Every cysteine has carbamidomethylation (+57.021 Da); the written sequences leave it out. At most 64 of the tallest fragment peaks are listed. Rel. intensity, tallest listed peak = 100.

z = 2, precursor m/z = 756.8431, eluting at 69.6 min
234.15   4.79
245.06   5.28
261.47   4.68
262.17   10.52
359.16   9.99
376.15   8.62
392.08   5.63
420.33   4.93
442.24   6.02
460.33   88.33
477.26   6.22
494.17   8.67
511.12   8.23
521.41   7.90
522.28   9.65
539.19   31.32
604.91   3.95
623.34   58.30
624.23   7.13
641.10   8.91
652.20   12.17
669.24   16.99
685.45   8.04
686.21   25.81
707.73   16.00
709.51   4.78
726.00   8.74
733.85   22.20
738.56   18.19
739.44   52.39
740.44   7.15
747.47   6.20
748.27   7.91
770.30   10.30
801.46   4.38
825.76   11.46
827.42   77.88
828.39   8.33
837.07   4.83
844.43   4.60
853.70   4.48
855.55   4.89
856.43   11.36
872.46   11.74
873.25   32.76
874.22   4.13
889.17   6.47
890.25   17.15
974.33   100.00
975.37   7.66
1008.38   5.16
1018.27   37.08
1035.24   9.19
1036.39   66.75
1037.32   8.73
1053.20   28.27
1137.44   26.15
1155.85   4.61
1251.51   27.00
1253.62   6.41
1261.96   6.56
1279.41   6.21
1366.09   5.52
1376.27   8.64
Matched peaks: 245.06 b2-NH3; 262.17 b2; 359.16 b3-NH3; 376.15 b3; 442.24 y4-H2O; 460.33 y4; 511.12 a4; 522.28 b4-NH3; 539.19 b4; 623.34 y5; 624.23 y5 isotope; 669.24 b5-NH3; 686.21 b5; 770.30 y6; 827.42 y7; 828.39 y7 isotope; 872.46 b7-H2O; 873.25 b7-NH3; 874.22 b7-NH3 isotope; 890.25 b7; 974.33 y8; 975.37 y8 isotope; 1035.24 b8-H2O; 1036.39 b8-NH3; 1037.32 b8-NH3 isotope; 1053.20 b8; 1137.44 y9; 1251.51 y10; 1279.41 b10
Best hit: FNNYFGFYPESK
P(correct): 99%
Other candidates: none
Mods: none; Chemical formula: C74H93N15O20; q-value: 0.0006; From protein: Uncharacterized protein (AVEN_51538_1, A0A8X6TCS2); Species: Nephila pilipes; Residues the ladder does not order: F1-N2, P9-E10, S11-K12

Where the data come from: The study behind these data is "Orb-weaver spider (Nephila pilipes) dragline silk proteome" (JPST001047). The sample under study is from Nephila pilipes. Peptides were generated by digestion with trypsin. Which instrument? LTQ Orbitrap. Fragment m/z values are accurate only to about 0.5.